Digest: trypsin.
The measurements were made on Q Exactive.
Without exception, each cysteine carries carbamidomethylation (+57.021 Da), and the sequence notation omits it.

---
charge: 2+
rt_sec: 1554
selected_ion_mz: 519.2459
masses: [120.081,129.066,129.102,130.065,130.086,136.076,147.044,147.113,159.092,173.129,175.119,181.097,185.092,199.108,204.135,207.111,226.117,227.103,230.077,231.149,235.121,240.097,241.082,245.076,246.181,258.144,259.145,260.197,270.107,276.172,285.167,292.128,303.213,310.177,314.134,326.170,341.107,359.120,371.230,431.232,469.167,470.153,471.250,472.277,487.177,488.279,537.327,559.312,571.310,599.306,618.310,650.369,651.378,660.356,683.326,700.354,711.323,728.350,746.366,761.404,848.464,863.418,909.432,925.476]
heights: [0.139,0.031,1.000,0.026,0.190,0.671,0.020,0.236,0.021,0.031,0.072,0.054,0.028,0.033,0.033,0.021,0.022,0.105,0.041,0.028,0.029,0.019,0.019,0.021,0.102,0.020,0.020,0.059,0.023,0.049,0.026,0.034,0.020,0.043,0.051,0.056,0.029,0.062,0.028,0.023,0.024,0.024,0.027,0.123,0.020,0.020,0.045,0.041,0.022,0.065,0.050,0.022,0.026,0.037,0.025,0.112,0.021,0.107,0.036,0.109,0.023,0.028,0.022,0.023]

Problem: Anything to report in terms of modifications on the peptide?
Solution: No.

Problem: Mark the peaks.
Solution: 147.113 y1 +K, 260.197 y2 +I, 618.310 y5 +NDE, 746.366 y6 +Q, 909.432 y7 +Y, 129.066 b2 +GA, 292.128 b3 +Y, 129.102 y1-H2O, 130.086 y1-NH3, 371.230 y3-H2O, 341.107 int NDE-H2O, 359.120 int NDE, 487.177 int QNDE, 136.076 Imm-Y

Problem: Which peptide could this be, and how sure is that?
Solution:
* GAYQNDEIK	strong